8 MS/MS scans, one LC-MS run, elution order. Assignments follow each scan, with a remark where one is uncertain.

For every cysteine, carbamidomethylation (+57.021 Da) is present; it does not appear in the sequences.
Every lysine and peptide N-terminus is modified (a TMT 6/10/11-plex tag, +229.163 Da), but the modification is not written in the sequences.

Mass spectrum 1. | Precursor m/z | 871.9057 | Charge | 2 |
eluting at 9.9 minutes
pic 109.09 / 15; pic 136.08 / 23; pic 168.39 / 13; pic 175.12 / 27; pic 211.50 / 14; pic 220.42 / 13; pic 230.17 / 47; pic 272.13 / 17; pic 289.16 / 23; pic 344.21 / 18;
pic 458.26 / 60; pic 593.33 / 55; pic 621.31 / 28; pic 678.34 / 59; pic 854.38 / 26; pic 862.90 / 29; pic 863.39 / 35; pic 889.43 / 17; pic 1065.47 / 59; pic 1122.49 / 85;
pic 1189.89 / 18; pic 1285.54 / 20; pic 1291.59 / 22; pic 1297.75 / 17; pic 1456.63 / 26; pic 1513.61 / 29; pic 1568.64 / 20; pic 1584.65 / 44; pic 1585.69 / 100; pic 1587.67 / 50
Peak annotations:
175.12 → y1
289.16 → y3
854.38 → y10
1065.47 → y13
1122.49 → y14
1285.54 → y15
1456.63 → y17
344.21 → b2
458.26 → b3
621.31 → b4
678.34 → b5
889.43 → b8
1291.59 → b14
272.13 → y3-NH3
593.33 → a4
862.90 → precursor-H2O^2
863.39 → precursor-NH3^2
136.08 → imm(Y)
230.17 → cleaved tag
Plausible peptides:
1. GGNYGPGGSGGSGGYGGR [99%]
Error: -0.2 ppm | From protein: Heteroous nuclear ribonucleoprotein A2/B1 (HNRNPA2B1, Q5ZME1) | Residues: 329-346 | Species: Gallus gallus | Cleavage: one end was not made by the enzyme | Order not shown by the fragments: P6-G8, S9-G14

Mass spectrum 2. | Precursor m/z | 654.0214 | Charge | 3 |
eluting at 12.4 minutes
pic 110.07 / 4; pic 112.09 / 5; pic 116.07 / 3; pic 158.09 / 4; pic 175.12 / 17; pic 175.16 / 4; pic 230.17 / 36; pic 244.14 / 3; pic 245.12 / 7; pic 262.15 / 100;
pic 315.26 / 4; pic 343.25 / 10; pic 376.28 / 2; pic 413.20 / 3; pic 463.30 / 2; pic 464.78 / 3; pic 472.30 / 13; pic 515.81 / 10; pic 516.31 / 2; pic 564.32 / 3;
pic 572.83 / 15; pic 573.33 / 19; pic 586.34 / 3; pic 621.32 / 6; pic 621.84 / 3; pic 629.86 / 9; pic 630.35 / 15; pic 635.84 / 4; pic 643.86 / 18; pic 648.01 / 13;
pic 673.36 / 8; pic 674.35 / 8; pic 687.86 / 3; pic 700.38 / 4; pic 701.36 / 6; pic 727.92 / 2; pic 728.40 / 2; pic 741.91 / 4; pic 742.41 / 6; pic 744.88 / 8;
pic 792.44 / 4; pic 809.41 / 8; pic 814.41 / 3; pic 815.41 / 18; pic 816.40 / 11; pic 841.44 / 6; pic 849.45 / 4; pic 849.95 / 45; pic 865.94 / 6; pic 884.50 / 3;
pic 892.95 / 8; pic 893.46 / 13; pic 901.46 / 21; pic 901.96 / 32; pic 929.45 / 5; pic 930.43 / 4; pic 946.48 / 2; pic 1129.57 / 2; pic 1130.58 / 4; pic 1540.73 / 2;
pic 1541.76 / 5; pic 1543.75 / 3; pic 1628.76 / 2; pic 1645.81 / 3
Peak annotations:
175.12 → y1
262.15 → y2
674.35 → y6
516.31 → y7^2
573.33 → y8^2
687.86 → y10^2
744.88 → y11^2
809.41 → y12^2
343.25 → b1
472.30 → b2
586.34 → b3
700.38 → b4
815.41 → b5
929.45 → b6
643.86 → b7^2
741.91 → b9^2
792.44 → b10^2
849.95 → b11^2
893.46 → b12^2
158.09 → y1-NH3
244.14 → y2-H2O
245.12 → y2-NH3
564.32 → y8-H2O^2
621.84 → y9-H2O^2
841.44 → b11-NH3^2
315.26 → a1
648.01 → precursor-H2O^3
413.20 → internal-PVTN[Deamidated]
112.09 → imm(R-NH3)
230.17 → cleaved tag
742.41 → b9^2 13C
Plausible peptides:
1. LENNDNKPVTN[Deamidated]SR [99%]
Error: -0.2 ppm | Order not shown by the fragments: P8-V9

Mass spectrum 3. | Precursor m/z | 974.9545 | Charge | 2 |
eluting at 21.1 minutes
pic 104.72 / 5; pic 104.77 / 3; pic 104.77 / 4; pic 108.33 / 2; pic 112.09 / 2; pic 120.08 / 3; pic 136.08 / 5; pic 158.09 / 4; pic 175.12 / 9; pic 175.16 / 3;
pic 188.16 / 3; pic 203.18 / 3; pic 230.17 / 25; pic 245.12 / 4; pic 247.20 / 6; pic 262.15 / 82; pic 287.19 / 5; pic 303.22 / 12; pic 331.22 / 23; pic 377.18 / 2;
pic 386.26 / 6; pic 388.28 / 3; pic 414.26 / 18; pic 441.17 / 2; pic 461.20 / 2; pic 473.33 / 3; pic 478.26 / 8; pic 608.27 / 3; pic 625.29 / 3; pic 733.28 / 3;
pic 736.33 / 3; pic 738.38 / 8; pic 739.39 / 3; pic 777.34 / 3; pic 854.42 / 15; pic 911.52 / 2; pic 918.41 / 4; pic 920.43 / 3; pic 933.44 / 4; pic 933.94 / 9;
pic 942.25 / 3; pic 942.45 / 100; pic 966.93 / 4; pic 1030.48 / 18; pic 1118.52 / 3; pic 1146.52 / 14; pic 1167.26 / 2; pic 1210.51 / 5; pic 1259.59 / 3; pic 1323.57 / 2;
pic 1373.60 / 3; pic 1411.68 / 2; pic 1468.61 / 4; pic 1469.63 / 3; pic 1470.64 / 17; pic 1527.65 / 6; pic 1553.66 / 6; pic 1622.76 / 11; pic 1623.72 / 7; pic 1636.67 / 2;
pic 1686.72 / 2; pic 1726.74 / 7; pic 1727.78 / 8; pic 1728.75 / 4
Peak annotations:
175.12 → y1
262.15 → y2
377.18 → y3
625.29 → y5
738.38 → y6
1030.48 → y8
1373.60 → y12
1470.64 → y13
331.22 → b1
478.26 → b2
918.41 → b7
1210.51 → b9
1686.72 → b13
158.09 → y1-NH3
245.12 → y2-NH3
461.20 → y4-NH3
608.27 → y5-NH3
414.26 → b2-CH4SO
739.39 → b6-CH4SO
854.42 → b7-CH4SO
1146.52 → b9-CH4SO
303.22 → a1
942.45 → precursor-CH4SO^2
441.17 → internal-PGGND
112.09 → imm(R-NH3)
120.08 → imm(F)
136.08 → imm(Y)
230.17 → cleaved tag
Plausible peptides:
1. TM[Oxidation]PGGNDYEIFTDSR with an M+1 precursor [98%]
Order not shown by the fragments: G4-D7, Y8-E9, F11-T12

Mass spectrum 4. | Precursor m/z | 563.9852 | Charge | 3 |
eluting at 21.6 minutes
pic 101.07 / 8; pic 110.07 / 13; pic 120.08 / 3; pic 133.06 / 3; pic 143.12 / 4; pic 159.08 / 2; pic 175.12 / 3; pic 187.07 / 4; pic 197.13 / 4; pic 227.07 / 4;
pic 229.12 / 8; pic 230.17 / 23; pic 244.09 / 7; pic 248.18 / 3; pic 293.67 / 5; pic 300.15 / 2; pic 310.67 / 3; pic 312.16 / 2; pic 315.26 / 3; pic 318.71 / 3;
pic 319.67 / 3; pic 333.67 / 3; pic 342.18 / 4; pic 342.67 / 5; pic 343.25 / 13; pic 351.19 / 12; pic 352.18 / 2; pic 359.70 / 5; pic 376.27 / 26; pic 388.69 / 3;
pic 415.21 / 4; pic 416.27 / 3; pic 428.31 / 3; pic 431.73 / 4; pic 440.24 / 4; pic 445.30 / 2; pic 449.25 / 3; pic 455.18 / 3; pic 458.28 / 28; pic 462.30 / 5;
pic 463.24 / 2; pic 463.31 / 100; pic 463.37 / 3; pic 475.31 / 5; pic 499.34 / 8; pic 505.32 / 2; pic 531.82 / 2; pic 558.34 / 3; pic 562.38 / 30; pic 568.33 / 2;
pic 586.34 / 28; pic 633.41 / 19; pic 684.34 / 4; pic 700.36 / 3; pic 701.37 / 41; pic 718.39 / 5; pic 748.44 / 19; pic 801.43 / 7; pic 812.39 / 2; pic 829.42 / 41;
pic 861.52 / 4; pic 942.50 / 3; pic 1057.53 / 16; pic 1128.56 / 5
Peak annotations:
376.27 → y1
463.31 → y2
562.38 → y3
633.41 → y4
748.44 → y5
861.52 → y6
343.25 → b1
458.28 → b2
586.34 → b3
701.37 → b4
829.42 → b5
942.50 → b6
1057.53 → b7
445.30 → y2-H2O
568.33 → b3-H2O
684.34 → b4-NH3
812.39 → b5-NH3
315.26 → a1
558.34 → a3
801.43 → a5
159.08 → internal-DA-CO
187.07 → internal-DA
229.12 → internal-LD
244.09 → internal-N[Deamidated]Q
101.07 → imm(Q)
230.17 → cleaved tag
Plausible peptides:
1. LN[Deamidated]QDQLDAVSK [99%]
Error: -0.8 ppm | From protein: Cell cycle associated protein 1 (CAPRIN1, Q5XNV3) | Residues: 81-91 | Species: Gallus gallus | Order not shown by the fragments: none

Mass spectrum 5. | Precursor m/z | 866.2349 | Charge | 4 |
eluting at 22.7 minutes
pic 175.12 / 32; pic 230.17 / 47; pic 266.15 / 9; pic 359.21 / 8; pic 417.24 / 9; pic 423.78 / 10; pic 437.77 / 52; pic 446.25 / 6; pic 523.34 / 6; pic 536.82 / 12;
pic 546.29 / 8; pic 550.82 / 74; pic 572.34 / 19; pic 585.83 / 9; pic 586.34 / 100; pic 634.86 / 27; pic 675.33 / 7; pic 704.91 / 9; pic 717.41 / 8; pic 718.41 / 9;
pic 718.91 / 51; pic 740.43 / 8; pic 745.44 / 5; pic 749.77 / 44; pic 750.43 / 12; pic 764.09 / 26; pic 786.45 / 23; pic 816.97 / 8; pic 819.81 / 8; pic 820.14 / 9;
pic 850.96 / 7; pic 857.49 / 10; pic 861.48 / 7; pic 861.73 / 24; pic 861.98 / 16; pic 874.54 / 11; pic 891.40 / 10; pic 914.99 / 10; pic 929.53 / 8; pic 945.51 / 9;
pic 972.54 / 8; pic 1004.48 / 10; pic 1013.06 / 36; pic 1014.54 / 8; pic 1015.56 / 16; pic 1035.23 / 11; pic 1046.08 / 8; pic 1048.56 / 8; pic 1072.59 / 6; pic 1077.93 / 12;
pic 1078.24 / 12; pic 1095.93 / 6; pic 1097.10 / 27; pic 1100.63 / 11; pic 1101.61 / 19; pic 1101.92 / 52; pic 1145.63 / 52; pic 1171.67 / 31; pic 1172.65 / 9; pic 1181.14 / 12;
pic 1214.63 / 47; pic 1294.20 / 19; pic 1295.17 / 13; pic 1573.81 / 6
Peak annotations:
175.12 → y1
417.24 → y3
546.29 → y4
675.33 → y5
891.40 → y7
1004.48 → y8
1214.63 → y10
786.45 → y11^2
850.96 → y12^2
914.99 → y13^2
1013.06 → y15^2
1048.56 → y16^2
1097.10 → y17^2
1145.63 → y18^2
764.09 → y18^3
1181.14 → y19^2
1294.20 → y21^2
359.21 → b1
446.25 → b2
874.54 → b4
437.77 → b4^2
1100.63 → b6
550.82 → b6^2
1171.67 → b7
586.34 → b7^2
634.86 → b8^2
718.91 → b10^2
816.97 → b12^2
945.51 → b14^2
749.77 → b15^3
819.81 → b17^3
929.53 → b20^3
972.54 → b21^3
1015.56 → b22^3
861.48 → precursor-H2O^4
861.73 → precursor-NH3^4
266.15 → internal-APP
230.17 → cleaved tag
861.98 → precursor-NH3^4 13C
Plausible peptides:
1. ESAKPEAPPAPVQEKPLLSEEEIER with an M+1 precursor [99%]
From protein: Eukaryotic translation initiation factor 4 gamma 3 (EIF4G3, A0A8V0ZAW7) | Residues: 1366-1390 | Species: Gallus gallus | Order not shown by the fragments: A3-K4, P5-E6, P11-V12, P16-L17, S19-E20, I23-E24

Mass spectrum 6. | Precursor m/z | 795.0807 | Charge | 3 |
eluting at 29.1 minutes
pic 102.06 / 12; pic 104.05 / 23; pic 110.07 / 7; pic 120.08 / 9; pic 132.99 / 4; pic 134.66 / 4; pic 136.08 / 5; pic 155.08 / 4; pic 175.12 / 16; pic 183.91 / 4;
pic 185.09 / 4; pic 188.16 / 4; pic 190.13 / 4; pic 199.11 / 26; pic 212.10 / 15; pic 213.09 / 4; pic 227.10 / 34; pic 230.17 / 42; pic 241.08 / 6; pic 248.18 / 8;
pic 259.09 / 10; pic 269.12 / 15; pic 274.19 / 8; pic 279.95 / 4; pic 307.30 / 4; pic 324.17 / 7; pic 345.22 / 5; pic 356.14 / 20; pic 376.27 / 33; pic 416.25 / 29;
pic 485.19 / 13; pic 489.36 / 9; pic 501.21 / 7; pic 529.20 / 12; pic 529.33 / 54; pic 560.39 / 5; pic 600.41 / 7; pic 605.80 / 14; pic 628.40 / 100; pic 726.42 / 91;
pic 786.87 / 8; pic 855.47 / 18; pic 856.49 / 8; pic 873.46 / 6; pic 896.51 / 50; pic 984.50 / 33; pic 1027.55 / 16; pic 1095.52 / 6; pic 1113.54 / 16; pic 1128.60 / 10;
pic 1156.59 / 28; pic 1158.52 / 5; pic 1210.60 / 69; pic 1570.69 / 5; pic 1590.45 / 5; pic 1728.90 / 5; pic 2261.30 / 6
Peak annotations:
175.12 → y1
274.19 → y2
345.22 → y3
726.42 → y7
855.47 → y8
984.50 → y9
1113.54 → y10
1210.60 → y11
605.80 → y11^2
416.25 → b1
529.33 → b2
628.40 → b3
896.51 → b7
600.41 → a3
155.08 → internal-PG
199.11 → internal-EP-CO
212.10 → internal-PN
227.10 → internal-EP
241.08 → internal-EE-H2O
259.09 → internal-EE
269.12 → internal-PGGG
356.14 → internal-EPE
485.19 → internal-EPEE
102.06 → imm(E)
104.05 → imm(M)
230.17 → cleaved tag
Plausible peptides:
1. WIVPGGGM[Oxidation]EPEEEPNVAAVR with an M+1 precursor [85%]
From protein: diphosphoinositol-polyphosphate diphosphatase (NUDT3, A0A8V1A5J1) | Residues: 63-82 | Species: Gallus gallus | Order not shown by the fragments: P4-G7, M8-E9, P14-A17

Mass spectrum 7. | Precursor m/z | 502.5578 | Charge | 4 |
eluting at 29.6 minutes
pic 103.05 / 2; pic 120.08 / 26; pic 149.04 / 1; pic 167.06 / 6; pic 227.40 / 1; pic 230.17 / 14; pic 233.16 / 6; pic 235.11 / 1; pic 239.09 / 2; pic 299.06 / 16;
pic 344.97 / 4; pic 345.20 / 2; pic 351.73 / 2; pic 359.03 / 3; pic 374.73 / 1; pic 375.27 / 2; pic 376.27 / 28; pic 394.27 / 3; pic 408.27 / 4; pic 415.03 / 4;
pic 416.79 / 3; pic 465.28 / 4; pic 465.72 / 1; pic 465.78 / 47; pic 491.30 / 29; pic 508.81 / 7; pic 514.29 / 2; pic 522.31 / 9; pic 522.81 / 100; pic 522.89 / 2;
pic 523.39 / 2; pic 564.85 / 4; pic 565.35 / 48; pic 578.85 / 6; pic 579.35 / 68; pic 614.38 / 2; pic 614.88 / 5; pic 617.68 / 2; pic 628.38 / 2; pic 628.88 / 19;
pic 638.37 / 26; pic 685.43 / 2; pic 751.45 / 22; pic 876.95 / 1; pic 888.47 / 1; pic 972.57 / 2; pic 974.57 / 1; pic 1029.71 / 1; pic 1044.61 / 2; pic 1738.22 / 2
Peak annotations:
376.27 → y1
491.30 → y2
638.37 → y3
751.45 → y4
345.20 → b1
351.73 → b2^2
408.27 → b3^2
465.78 → b4^2
1044.61 → b5
522.81 → b5^2
579.35 → b6^2
628.88 → b7^2
685.43 → b8^2
514.29 → b5-NH3^2
120.08 → imm(F)
230.17 → cleaved tag
Plausible peptides:
1. DKLN[Deamidated]NLVLFDK [95%]
Error: +0.0 ppm | From protein: Small ribosomal subunit protein eS25 (SLC37A4, A0A8V1A7V4) | Residues: 440-450 | Species: Gallus gallus | Order not shown by the fragments: none

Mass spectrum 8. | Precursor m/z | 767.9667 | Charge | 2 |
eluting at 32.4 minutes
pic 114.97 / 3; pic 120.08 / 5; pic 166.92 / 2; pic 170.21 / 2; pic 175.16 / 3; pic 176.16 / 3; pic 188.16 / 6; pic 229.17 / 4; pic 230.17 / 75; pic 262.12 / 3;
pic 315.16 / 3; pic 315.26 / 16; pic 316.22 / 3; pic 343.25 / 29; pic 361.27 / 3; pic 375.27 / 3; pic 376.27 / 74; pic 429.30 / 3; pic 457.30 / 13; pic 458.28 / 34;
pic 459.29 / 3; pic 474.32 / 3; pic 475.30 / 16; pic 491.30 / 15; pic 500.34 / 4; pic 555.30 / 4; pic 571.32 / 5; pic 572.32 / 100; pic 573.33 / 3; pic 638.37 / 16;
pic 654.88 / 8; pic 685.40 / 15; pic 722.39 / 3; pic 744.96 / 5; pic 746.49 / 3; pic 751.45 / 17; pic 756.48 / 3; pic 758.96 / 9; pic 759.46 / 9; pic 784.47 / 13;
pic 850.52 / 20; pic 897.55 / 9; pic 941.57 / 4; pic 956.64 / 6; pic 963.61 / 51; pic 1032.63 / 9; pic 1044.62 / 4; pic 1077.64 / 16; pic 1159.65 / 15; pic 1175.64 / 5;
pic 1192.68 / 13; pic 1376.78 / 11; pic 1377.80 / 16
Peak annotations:
376.27 → y1
491.30 → y2
638.37 → y3
751.45 → y4
850.52 → y5
963.61 → y6
1077.64 → y7
1192.68 → y8
343.25 → b1
458.28 → b2
572.32 → b3
685.40 → b4
784.47 → b5
897.55 → b6
1044.62 → b7
1159.65 → b8
1175.64 → y8-NH3
555.30 → b3-NH3
315.26 → a1
756.48 → a5
758.96 → precursor-H2O^2
759.46 → precursor-NH3^2
120.08 → imm(F)
230.17 → cleaved tag
Plausible peptides:
1. LN[Deamidated]NLVLFDK [75%]
2. LNN[Deamidated]LVLFDK [25%]
From protein: Small ribosomal subunit protein eS25 (SLC37A4, A0A8V1A7V4) | Residues: 442-450 | Species: Gallus gallus

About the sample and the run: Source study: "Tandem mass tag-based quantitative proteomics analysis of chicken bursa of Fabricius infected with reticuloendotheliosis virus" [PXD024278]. The sample derives from Gallus gallus. Sample details: strain: specific-pathogen-free chicken; material: bursa of Fabricius; fraction: 5. The proteins were cleaved with trypsin. Instrument used: Q Exactive Plus. Fragmentation used: HCD.